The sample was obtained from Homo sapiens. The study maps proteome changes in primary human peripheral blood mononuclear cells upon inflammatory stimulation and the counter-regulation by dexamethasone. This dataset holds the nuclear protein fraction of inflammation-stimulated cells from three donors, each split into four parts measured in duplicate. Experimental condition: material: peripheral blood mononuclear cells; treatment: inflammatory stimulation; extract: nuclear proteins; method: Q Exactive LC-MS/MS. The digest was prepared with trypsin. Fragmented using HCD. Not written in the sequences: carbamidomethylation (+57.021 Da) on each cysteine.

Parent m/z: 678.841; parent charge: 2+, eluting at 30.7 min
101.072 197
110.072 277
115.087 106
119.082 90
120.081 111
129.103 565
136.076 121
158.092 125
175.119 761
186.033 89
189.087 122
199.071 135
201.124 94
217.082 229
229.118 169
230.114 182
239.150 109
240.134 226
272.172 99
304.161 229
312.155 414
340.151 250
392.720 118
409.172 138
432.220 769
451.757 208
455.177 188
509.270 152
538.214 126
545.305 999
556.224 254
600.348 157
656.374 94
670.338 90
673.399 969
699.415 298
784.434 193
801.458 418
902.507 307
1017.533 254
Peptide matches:
* [Gln->pyro-Glu]-QDIDTQKIQER (0.99)
Modifications: cyclisation to pyroglutamate on the N-terminus
Molecular formula: C56H93N17O22
Calculated mass: 1355.6681 Da
Bond coverage: 8 of 10
Protein match: DNA repair protein RAD50 (RAD50, Q92878)
Peak labels:
175.119  y1
304.161  y2
432.220  y3
545.305  y4
673.399  y5
801.458  y6
902.507  y7
451.757  y7²⁺
1017.533  y8
509.270  y8²⁺
340.151  b3
455.177  b4
556.224  b5
158.092  y1-NH3
656.374  y5-NH3
784.434  y6-NH3
392.720  y6-NH3²⁺
538.214  b5-H2O
199.071  a2
312.155  a3
189.087  internal-DT-CO
201.124  internal-DI-CO
217.082  internal-DT
229.118  internal-DI
230.114  internal-TQ
101.072  immonium Q